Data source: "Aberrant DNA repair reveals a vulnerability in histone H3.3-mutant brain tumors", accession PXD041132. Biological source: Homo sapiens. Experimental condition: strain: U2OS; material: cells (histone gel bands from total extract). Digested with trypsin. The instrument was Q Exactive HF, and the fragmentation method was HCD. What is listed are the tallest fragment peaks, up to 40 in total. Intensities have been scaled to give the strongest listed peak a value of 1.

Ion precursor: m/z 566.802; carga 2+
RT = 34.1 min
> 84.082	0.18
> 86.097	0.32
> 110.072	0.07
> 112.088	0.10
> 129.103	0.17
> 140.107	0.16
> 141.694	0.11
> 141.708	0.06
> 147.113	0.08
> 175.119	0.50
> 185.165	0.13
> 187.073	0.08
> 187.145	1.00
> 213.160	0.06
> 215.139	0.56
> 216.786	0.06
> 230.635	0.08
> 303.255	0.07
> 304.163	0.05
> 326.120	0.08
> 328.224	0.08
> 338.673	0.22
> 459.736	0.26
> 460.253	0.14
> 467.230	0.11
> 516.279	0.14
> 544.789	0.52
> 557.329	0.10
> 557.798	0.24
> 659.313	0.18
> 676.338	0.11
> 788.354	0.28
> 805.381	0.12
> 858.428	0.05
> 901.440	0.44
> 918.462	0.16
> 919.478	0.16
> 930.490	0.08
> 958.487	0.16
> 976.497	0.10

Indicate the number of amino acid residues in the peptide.
Length: 9 residues.

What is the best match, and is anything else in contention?
1) TLLESERER [almost certain, 99%]

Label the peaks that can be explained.
a2 (187.15); b2 (215.14); y1 (175.12); y7-NH3 (901.44); L/I immonium (86.10); y6-NH3 (788.35); y7++ (459.74); prec-H2O++ (557.80); y5++ (338.67); y5-NH3 (659.31); y7 (918.46); b8 (958.49); y8++ (516.28); y6 (805.38); y5 (676.34); R-NH3 immonium (112.09); b3 (328.22); a8 (930.49); y2 (304.16)

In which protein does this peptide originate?
Ribonuclease H2 subunit A (RNASEH2A, O75792), residues 70 to 78.